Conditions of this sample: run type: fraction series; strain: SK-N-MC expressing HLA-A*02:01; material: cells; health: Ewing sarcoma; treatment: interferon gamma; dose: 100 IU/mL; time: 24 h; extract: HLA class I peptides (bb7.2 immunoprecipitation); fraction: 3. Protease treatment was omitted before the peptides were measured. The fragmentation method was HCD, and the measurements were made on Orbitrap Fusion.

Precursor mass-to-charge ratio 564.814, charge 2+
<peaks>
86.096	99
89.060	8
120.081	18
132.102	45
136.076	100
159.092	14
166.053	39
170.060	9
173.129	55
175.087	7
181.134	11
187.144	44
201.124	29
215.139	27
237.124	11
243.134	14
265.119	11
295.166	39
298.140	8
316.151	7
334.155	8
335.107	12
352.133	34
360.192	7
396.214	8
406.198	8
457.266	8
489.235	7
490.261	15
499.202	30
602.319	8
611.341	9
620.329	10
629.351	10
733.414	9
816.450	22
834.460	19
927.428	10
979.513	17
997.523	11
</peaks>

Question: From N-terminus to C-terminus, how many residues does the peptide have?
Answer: 9 residues in total.

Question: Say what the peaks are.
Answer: 86.096 is L/I immonium, 132.102 is y1, 136.076 is Y immonium, 187.144 is a2, 215.139 is b2, 237.124 is int. TY-CO, 243.134 is int. LE, 265.119 is int. TY, 295.166 is y2, 396.214 is y3, 406.198 is int. LEY, 457.266 is b4, 602.319 is b5-H2O, 620.329 is b5, 733.414 is b6, 816.450 is b7-H2O, 834.460 is b7, 979.513 is b8-H2O, 997.523 is b8

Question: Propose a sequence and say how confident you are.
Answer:
1. TILEYLTYL, near certain, 99%

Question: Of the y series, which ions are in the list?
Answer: y1, y2 and y3.

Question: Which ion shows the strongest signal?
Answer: The signal at m/z 136.076 corresponds to Y immonium, namely the immonium ion of tyrosine.

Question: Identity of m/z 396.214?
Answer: The signal at m/z 396.214 is annotated y3: the last 3 residues (TYL), charge 1+.